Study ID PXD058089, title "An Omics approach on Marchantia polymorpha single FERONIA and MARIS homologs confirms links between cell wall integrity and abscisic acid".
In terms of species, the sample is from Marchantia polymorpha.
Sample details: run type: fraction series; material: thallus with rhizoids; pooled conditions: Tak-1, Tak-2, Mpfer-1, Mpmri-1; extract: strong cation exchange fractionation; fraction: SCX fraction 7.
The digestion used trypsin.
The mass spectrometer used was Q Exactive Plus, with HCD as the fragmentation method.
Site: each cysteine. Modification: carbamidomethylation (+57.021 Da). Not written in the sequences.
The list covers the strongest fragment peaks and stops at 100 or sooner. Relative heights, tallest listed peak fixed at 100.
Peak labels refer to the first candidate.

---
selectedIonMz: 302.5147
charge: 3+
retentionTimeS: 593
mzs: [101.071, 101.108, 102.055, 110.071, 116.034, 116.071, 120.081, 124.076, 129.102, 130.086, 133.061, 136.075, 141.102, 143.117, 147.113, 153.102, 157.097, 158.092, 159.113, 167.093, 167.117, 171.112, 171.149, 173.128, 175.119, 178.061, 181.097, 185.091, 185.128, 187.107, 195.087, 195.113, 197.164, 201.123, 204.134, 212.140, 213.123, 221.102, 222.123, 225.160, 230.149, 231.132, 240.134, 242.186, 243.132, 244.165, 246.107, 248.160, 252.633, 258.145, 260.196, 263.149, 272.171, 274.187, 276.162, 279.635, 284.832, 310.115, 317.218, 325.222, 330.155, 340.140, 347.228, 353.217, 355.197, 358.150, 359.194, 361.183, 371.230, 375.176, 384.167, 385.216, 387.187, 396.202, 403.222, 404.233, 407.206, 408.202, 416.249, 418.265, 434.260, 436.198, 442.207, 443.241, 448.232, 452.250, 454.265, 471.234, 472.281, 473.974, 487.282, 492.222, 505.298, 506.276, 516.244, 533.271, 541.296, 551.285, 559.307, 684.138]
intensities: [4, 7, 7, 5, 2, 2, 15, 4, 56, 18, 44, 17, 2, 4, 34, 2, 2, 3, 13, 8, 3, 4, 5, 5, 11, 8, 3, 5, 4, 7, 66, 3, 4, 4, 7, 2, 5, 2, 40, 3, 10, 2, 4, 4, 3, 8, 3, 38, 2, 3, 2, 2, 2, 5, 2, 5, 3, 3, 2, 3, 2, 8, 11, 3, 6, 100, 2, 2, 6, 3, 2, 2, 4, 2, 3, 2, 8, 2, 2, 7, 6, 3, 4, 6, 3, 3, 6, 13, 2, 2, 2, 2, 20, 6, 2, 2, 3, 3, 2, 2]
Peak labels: a1 at 101.108, imm E at 102.055, y2-NH3++ at 116.071, y1-H2O at 129.102, y1-NH3 at 130.086, y1 at 147.113, y6+++ at 222.123, b2-NH3 at 225.160, y2-H2O at 230.149, y2-NH3 at 231.132, b2 at 242.186, y2 at 248.160, y3 at 347.228, b3-H2O at 353.217, b3 at 371.230, y4-H2O at 416.249, y4 at 434.260, b4-H2O at 454.265, b4 at 472.281, b5-H2O at 541.296, b5 at 559.307
Proposed sequence: KIETSVTK
Confidence: secure, 99%
Modified residues: none; Calculated mass: 904.5229 Da; Precursor error: -0.7 ppm; Protein's organism: Marchantia polymorpha; Order taken from the database: K1-I2